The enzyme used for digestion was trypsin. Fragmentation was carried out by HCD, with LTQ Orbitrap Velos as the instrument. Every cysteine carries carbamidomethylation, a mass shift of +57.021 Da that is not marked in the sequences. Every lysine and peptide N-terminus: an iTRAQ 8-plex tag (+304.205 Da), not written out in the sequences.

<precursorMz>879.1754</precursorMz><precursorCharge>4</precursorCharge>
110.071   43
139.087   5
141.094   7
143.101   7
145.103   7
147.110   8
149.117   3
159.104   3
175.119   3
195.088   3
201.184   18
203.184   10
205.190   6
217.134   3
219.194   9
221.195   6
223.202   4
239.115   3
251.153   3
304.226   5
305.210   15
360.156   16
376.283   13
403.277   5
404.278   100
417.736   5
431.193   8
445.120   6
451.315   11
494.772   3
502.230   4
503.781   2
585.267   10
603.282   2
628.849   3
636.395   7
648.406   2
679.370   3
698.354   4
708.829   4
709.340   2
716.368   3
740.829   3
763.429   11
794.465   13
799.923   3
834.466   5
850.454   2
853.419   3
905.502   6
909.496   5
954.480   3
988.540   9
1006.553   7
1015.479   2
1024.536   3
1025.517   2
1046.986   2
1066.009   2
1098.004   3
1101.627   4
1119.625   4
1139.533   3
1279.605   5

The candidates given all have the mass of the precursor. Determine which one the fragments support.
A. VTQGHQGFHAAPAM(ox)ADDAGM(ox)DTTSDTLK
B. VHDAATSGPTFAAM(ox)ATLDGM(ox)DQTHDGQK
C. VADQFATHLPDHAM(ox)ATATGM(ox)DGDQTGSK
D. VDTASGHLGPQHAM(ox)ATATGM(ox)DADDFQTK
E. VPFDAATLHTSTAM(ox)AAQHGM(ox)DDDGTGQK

VPFDAATLHTSTAM(ox)AAQHGM(ox)DDDGTGQK, option E. b and y ion matches: 3 for A, 4 for B, 3 for C, 2 for D and 16 for E.

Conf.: 99%
Peak assignments:
m/z 451.32: y1
m/z 636.40: y3
m/z 794.47: y5
m/z 909.50: y6
m/z 1024.54: y7
m/z 1139.53: y8
m/z 740.83: y11++
m/z 404.28: b1
m/z 648.41: b3
m/z 763.43: b4
m/z 834.47: b5
m/z 905.50: b6
m/z 1006.55: b7
m/z 1119.63: b8
m/z 628.85: b9++
m/z 679.37: b10++
m/z 1279.61: y10-CH4SO
m/z 708.83: y11-CH4SO++
m/z 988.54: b7-H2O
m/z 1101.63: b8-H2O
m/z 799.92: b13-H2O++
m/z 376.28: a1
m/z 195.09: internal HG
m/z 239.12: internal HT
m/z 251.15: internal LH
m/z 360.16: internal PFD
m/z 431.19: internal PFDA
m/z 502.23: internal PFDAA
m/z 603.28: internal PFDAAT
m/z 110.07: Imm-H
m/z 305.21: cleaved tag
m/z 709.34: y11-CH4SO++ isotope